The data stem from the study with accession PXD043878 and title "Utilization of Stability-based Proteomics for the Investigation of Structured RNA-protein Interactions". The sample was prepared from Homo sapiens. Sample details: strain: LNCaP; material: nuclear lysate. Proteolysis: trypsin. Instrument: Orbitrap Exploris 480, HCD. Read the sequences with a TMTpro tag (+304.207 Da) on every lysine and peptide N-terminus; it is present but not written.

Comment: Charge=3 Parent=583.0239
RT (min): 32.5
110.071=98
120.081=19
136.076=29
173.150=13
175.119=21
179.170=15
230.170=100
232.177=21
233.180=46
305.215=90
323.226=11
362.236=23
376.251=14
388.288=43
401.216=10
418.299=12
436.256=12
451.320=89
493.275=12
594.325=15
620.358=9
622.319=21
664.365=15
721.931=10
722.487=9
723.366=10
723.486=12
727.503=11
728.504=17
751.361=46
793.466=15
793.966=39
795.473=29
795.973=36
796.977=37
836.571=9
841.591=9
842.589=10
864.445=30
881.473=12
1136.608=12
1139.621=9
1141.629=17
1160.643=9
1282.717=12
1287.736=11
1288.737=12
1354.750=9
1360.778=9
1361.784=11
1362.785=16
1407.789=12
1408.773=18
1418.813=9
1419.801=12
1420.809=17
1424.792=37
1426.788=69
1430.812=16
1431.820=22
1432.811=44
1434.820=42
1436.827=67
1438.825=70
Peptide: GMEELKK (90%)
Modified residues: only the fixed ones; Precursor mass error: -1.9 ppm; Cleavages seen: 6 of 6; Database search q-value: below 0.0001; Source protein: Transcription elongation regulator 1 (TCERG1, O14776); Protein positions: 580-586; Protein's organism: Homo sapiens; Observed mass: 1746.050 Da; Residues the ladder does not order: none
Ion assignments: {"y1": 451.320, "b1": 362.236, "b2": 493.275, "b3": 622.319, "b4": 751.361, "b5": 864.445, "a3": 594.325, "a4": 723.366, "intact tag": 305.215}